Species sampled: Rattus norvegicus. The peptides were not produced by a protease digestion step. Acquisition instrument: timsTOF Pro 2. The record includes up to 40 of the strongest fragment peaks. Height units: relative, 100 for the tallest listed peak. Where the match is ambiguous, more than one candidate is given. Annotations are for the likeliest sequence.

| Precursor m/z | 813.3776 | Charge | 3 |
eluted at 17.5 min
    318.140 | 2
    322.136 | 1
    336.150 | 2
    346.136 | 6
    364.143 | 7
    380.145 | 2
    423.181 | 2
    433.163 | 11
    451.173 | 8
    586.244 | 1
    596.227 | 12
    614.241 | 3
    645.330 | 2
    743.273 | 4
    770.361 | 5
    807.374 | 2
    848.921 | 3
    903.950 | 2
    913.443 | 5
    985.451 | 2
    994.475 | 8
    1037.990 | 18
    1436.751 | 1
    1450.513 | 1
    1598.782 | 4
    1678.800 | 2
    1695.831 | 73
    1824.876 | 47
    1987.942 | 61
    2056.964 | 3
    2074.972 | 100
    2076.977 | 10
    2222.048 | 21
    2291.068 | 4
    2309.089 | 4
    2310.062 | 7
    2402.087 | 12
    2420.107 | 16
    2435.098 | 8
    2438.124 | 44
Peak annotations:
1598.782 y12
1695.831 y13
1824.876 y14
1987.942 y15
994.475 y15^2
2074.972 y16
1037.990 y16^2
2222.048 y17
2309.089 y18
770.361 y18^3
364.143 b3
451.173 b4
614.241 b5
743.273 b6
2291.068 b18
1678.800 y13-17
903.950 y14-18^2
2056.964 y16-18
346.136 b3-18
433.163 b4-18
596.227 b5-18
336.150 a3
423.181 a4
586.244 a5
807.374 precursor-18^3
2438.124 precursor
322.136 internal SFS
380.145 internal SYE
2310.062 y18 M+1
Potential peptides:
1. [Acetyl]-SSFSYEPYFSTSYKRRYVE | 90%
Modified residues: acetylation on the N-terminus; Chemical formula: C113H156N26O35; Calculated mass: 2437.1226 Da; Precursor error: -4.8 ppm; Matched intensity: 88%; Protein: Neurofilament light polypeptide (Nefl, P19527); Organism: Rattus norvegicus; Observed mass: 2437.111 Da